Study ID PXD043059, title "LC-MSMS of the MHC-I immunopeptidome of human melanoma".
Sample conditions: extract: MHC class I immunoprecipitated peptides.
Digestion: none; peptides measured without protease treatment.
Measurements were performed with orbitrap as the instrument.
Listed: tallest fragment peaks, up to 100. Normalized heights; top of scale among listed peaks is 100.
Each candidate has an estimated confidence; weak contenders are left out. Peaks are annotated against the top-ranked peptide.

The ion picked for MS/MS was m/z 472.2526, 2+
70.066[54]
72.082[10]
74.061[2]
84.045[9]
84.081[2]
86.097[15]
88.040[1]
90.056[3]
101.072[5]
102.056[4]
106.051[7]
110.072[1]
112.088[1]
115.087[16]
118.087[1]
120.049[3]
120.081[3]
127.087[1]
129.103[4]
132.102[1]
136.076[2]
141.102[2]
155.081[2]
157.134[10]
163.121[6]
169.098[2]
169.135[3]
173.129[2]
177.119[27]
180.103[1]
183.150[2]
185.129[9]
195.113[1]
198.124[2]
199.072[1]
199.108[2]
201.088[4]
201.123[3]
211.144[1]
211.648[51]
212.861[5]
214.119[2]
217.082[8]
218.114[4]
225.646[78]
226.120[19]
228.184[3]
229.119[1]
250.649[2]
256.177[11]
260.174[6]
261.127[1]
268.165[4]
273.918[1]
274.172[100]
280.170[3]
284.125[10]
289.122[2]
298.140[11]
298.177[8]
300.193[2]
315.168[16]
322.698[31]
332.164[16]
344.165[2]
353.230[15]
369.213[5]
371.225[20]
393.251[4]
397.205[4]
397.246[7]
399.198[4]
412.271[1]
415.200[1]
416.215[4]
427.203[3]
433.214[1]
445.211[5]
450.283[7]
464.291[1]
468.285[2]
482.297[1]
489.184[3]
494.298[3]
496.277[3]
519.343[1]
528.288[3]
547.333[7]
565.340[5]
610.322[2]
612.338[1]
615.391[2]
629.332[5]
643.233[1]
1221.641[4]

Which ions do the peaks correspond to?
ion	m/z
immonium P	70.066
immonium V	72.082
immonium T	74.061
immonium Q-17	84.045
immonium L/I	86.097
y1	90.056
immonium Q	101.072
a2	157.134
b2	185.129
y2-17	201.088
y2	218.114
b3-64	268.165
y3-17	298.140
PVT internal	298.177
y3	315.168
b3	332.164
M(+15.99)PV internal	344.165
y4	416.215
M(+15.99)PVT internal	445.211
b5-64	464.291
b5	528.288
b6-64	565.340
y6	612.338
b6	629.332

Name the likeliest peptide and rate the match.
ALM(+15.99)PVTPQA (prob. 0.99)

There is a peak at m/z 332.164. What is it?
That peak, m/z 332.164, is b3: the first 3 residues (ALM), charge 1+.

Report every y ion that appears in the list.
y1, y2, y3, y4 and y6.

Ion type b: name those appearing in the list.
b2, b3, b5 and b6.